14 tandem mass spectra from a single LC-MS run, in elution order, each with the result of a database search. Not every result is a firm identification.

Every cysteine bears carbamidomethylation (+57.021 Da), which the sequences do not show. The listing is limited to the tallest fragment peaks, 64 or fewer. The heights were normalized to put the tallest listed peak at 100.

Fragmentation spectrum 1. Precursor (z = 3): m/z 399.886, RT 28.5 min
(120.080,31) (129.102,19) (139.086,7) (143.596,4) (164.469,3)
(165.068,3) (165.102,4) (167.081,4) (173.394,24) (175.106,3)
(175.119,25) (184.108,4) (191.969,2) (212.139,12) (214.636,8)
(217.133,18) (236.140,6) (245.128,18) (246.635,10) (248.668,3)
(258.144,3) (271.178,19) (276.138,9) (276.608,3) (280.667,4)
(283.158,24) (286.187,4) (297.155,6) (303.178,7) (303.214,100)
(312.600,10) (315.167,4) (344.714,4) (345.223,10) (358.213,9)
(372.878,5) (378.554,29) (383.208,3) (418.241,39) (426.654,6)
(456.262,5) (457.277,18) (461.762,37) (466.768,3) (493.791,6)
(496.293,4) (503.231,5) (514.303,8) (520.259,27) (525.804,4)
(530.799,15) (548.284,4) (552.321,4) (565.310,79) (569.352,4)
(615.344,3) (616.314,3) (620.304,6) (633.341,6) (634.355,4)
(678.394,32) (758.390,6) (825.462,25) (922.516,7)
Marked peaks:
120.080 imm. F
143.596 y2-NH3^2
175.119 y1
212.139 b2-CH4SO
217.133 int. PF-CO
245.128 int. PF
276.138 b2
283.158 y4^2
286.187 y2-NH3
303.214 y2
358.213 int. PFI
378.554 precursor-CH4SO^3
418.241 y3
456.262 b4-CH4SO
461.762 y7^2
503.231 b4-NH3
520.259 b4
525.804 y8^2
548.284 y4-NH3
565.310 y4
616.314 b5-NH3
620.304 int. PFIFD
633.341 b5
678.394 y5
825.462 y6
922.516 y7
Interpretation: M(ox)KPFIFDKR, confident
Bond coverage: 8 of 8
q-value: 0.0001
Organism: Ferrimicrobium acidiphilum
Residues the ladder does not order: none

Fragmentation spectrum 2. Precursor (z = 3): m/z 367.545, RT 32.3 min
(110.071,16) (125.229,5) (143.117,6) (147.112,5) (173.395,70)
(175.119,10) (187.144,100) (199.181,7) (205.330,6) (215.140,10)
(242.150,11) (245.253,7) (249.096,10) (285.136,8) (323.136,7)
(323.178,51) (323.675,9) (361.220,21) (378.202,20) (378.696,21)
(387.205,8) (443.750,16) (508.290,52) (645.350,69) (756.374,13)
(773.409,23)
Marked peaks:
110.071 imm. H
175.119 y1
187.144 a2
215.140 b2
242.150 int. IQ
285.136 int. HF
323.178 y5^2
361.220 y3
378.202 y6-H2O^2
378.696 y6-NH3^2
387.205 y6^2
443.750 y7^2
508.290 y4
645.350 y5
756.374 y6-NH3
773.409 y6
Interpretation: TLIQHFVSR, confident
Bond coverage: 6 of 8
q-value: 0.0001
Organism: Ferrimicrobium acidiphilum
Residues the ladder does not order: T1-L2, V7-S8

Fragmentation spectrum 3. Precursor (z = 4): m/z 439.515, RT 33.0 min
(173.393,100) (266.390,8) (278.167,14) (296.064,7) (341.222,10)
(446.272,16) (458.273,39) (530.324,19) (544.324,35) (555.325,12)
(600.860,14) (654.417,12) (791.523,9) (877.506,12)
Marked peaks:
278.167 y5^2
458.273 y4
544.324 b10^2
555.325 y5
600.860 b11^2
877.506 b8
Interpretation: RVVGQLSHPLLPPSVR, fairly confident
Bond coverage: 4 of 15
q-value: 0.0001
Organism: Ferrimicrobium acidiphilum
Residues the ladder does not order: R1-H8, P9-L10, P13-R16

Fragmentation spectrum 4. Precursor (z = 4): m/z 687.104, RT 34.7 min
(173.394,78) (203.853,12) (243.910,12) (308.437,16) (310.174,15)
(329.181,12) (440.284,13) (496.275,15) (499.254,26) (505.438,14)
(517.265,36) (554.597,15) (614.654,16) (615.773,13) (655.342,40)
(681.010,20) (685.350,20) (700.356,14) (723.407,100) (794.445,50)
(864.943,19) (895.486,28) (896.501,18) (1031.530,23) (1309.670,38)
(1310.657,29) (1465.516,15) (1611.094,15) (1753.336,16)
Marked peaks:
310.174 y2
329.181 int. LSQ
496.275 y4
499.254 b5-H2O
517.265 b5
655.342 y13^2
685.350 b7
723.407 y7
794.445 y8
895.486 y9
1309.670 y13
Interpretation: TSLSQPAPSPTAANLPDTTTAGAVSVYK, fairly confident
Bond coverage: 8 of 27
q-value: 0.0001
Organism: Ferrimicrobium acidiphilum
Residues the ladder does not order: T1-Q5, P6-A7, P8-L15, P16-T19, G22-V24, S25-V26, Y27-K28

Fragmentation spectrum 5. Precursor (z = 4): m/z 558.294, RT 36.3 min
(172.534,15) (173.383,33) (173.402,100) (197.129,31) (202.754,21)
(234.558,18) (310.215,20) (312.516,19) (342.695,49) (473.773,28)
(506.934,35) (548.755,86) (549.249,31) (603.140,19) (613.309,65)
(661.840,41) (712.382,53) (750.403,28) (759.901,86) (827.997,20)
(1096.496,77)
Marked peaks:
197.129 int. VP
310.215 int. PVL
506.934 y14^3
548.755 y10^2
613.309 b5
661.840 y12^2
712.382 b6
759.901 y14^2
1096.496 y10
Interpretation: TVHQFVPVLLPHDAVGNCAR, tentative

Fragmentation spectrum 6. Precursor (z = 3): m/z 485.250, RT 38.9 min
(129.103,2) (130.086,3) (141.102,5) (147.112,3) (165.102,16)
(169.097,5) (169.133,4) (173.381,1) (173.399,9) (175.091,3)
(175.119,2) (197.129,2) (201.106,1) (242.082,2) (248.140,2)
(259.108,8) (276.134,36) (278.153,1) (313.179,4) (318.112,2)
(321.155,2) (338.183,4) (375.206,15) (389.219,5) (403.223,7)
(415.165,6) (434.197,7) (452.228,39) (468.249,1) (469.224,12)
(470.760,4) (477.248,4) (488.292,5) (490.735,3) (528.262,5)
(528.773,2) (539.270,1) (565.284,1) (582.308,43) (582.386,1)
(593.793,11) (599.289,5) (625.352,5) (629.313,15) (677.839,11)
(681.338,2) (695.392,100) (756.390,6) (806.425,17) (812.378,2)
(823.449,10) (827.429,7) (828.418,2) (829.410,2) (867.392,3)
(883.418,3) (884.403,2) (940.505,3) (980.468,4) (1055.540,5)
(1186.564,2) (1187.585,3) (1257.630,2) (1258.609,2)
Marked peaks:
129.103 y1-H2O
130.086 y1-NH3
147.112 y1
169.133 a2
197.129 b2
278.153 y2
313.179 y5^2
318.112 int. AMD
375.206 y3
415.165 int. PAMD
452.228 y12^3
470.760 y8^2
488.292 y4
593.793 y10^2
599.289 int. PAMDLA
625.352 y5
629.313 y11^2
677.839 y12^2
756.390 y6
827.429 y7
940.505 y8
1055.540 y9
1257.630 y11
Interpretation: VPAMDLAMHLPMK, confident
Bond coverage: 12 of 12
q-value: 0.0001
Organism: Ferrimicrobium acidiphilum
Residues the ladder does not order: none

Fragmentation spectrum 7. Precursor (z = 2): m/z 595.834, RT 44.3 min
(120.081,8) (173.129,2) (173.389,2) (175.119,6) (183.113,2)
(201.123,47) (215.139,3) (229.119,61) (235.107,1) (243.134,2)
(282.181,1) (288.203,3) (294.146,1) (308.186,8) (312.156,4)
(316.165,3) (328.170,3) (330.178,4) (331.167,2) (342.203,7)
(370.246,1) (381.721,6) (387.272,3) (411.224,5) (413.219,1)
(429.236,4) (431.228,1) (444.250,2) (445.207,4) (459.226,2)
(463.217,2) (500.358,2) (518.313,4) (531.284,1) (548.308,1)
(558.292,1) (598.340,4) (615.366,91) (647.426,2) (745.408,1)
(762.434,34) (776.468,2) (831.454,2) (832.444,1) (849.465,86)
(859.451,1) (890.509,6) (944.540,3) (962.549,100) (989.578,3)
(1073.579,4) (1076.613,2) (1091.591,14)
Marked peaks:
120.081 imm. F
175.119 y1
201.123 a2
215.139 int. EL-CO
229.119 b2
235.107 int. SF
243.134 int. EL
288.203 y2
308.186 y5^2
328.170 int. PMV
342.203 b3
370.246 y3-NH3
381.721 y6^2
387.272 y3
411.224 b4-H2O
429.236 b4
518.313 y4
558.292 b5-H2O
598.340 y5-NH3
615.366 y5
745.408 y6-NH3
762.434 y6
831.454 y7-H2O
832.444 y7-NH3
849.465 y7
944.540 y8-H2O
962.549 y8
1073.579 y9-H2O
1091.591 y9
Interpretation: VELSFPMVIR, confident
Bond coverage: 9 of 9
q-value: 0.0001
Organism: Ferrimicrobium acidiphilum
Residues the ladder does not order: none

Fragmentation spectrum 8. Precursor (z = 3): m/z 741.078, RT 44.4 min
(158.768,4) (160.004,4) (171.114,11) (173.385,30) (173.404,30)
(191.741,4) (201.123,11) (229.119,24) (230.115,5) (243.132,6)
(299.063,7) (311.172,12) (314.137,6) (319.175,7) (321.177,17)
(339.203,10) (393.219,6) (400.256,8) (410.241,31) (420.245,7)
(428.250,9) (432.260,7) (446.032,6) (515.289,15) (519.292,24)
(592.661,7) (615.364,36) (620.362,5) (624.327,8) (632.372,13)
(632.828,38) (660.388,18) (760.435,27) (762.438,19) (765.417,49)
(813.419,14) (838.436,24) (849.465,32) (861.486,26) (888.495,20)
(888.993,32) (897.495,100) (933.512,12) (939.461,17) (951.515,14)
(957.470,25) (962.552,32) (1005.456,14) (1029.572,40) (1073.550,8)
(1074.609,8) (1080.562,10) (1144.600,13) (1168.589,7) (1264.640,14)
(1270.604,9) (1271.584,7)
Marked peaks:
171.114 b2
230.115 int. GAT
311.172 b4-H2O
319.175 y3
339.203 int. PLGA
400.256 a5
410.241 b5-H2O
428.250 b5
432.260 y4
515.289 y11^2
519.292 y5
632.372 y6
760.435 y8
861.486 y9
888.495 y19-H2O^2
888.993 y19-NH3^2
897.495 y19^2
1029.572 y11
1144.600 y12
Interpretation: GIASVPPLGATLDPATGALSIGSR, fairly confident
Bond coverage: 10 of 23
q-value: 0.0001
Organism: Ferrimicrobium acidiphilum
Residues the ladder does not order: G1-I2, A3-V5, P6-L12, P14-A15, G17-A18, G22-R24

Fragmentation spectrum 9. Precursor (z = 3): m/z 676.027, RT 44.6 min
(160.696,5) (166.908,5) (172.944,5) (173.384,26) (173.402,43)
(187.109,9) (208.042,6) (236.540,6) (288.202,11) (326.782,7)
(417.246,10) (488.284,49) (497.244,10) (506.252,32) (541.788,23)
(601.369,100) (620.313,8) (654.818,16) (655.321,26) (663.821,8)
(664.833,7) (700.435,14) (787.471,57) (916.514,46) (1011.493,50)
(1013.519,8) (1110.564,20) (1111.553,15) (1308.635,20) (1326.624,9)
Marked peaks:
187.109 int. SV
288.202 y2
417.246 y3
488.284 y4
497.244 b10-H2O^2
506.252 b10^2
601.369 y5
620.313 b12^2
654.818 b13-H2O^2
663.821 b13^2
700.435 y6
787.471 y7
916.514 y8
1011.493 b10
1110.564 b11
1308.635 b13-H2O
1326.624 b13
Interpretation: VGLVHAM(ox)ATDVESVLAELR, fairly confident
Bond coverage: 8 of 18
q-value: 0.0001
Organism: Ferrimicrobium acidiphilum
Residues the ladder does not order: V1-D10, L18-R19

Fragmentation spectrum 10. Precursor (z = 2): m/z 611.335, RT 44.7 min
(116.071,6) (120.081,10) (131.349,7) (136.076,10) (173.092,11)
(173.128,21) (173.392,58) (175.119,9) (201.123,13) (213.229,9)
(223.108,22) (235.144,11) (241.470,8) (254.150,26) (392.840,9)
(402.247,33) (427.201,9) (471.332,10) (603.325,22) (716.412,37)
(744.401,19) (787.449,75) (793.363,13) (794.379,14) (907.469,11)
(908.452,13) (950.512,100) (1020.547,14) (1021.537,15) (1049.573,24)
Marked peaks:
136.076 imm. Y
173.092 b2
173.128 int. TV-CO
175.119 y1
201.123 int. TV
254.150 b3-H2O
603.325 y4
716.412 y5
787.449 y6
950.512 y7
1049.573 y8
Interpretation: ATVYALEWLR, confident
Bond coverage: 6 of 9
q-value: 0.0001
Organism: Ferrimicrobium acidiphilum
Residues the ladder does not order: A1-T2, E7-L9

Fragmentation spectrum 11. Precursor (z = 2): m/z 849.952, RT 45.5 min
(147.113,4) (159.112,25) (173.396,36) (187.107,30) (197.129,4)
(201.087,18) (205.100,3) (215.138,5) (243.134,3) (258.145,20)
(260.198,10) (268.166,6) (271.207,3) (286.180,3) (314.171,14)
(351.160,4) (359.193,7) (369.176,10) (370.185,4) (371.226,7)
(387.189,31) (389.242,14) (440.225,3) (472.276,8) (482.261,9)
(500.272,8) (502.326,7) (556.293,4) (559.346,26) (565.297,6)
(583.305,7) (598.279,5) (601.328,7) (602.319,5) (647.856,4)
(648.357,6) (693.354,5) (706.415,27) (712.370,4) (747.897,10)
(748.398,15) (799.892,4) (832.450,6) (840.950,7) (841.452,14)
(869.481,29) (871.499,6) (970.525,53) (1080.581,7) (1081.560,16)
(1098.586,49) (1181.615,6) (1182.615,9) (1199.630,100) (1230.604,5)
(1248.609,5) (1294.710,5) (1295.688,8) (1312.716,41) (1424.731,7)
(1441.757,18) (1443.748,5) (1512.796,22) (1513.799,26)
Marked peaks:
147.113 y1
159.112 a2
187.107 b2
197.129 int. LT-H2O
201.087 int. AE
215.138 int. LT
243.134 int. EL
258.145 b3
260.198 y2
314.171 int. AEL
359.193 a4
369.176 b4-H2O
371.226 y3-H2O
387.189 b4
389.242 y3
472.276 a5
482.261 b5-H2O
500.272 b5
502.326 y4
559.346 y5
583.305 b6-H2O
647.856 y11-H2O^2
648.357 y11-H2O^2+i
706.415 y6
747.897 y13-H2O^2
748.398 y13-H2O^2+i
840.950 precursor-H2O^2
869.481 y7
970.525 y8
1080.581 y9-H2O
1081.560 y9-NH3
1098.586 y9
1181.615 y10-H2O
1182.615 y10-NH3
1199.630 y10
1294.710 y11-H2O
1295.688 y11-NH3
1312.716 y11
1424.731 y12-NH3
1441.757 y12
1512.796 y13
1513.799 y13+i
Interpretation: SVAELTQTYFGLELK, confident
Bond coverage: 13 of 14
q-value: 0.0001
Residues the ladder does not order: S1-V2

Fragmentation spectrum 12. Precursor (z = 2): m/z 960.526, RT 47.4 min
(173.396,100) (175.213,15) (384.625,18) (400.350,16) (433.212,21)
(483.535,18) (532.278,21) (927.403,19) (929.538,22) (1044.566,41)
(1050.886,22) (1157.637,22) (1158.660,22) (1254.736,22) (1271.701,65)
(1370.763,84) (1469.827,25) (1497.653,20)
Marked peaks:
433.212 b4-H2O
532.278 b5-H2O
929.538 y8
1044.566 y9
1157.637 y10
1271.701 y11
1370.763 y12
1469.827 y13
Interpretation: VSYTVVNLDQLSLLAER, fairly confident
Bond coverage: 6 of 16
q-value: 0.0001
Organism: Ferrimicrobium acidiphilum
Residues the ladder does not order: V1-T4, Q10-R17

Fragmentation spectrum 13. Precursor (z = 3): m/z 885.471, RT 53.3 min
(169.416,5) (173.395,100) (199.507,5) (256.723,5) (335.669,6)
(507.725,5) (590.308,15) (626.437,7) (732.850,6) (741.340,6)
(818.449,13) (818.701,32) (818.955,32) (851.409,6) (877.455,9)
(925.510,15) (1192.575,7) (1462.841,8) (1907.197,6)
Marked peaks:
590.308 y5
877.455 y8
925.510 b9
1192.575 y10
1462.841 b14
Interpretation: RGELEAGLVPDVLLWESLSPGNFR, tentative

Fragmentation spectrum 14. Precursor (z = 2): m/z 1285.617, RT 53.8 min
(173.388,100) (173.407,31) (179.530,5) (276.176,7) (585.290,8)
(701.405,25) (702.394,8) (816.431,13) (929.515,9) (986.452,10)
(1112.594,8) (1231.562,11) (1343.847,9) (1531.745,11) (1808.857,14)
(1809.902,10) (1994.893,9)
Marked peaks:
701.405 y6
816.431 y7
929.515 y8
1531.745 y13
1808.857 y16
Interpretation: IGELYWGGYSEEAWLDPSWALK, fairly confident
Bond coverage: 5 of 21
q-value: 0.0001
Organism: Ferrimicrobium acidiphilum
Residues the ladder does not order: I1-W6, G7-Y9, S10-W14, P17-K22

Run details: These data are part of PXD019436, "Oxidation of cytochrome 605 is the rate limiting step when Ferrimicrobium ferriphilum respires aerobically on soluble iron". The sample is from Ferrimicrobium acidiphilum DSM 19497. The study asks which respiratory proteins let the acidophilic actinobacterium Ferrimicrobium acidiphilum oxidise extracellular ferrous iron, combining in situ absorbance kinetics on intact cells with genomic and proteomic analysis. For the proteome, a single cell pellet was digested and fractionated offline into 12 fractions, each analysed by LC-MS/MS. Sample details: run type: fraction series; strain: DSM 19497; material: cells; fraction: basic reverse phase fraction 02. Digested with trypsin. For these measurements the instrument was Orbitrap Fusion and fragmentation was done by HCD.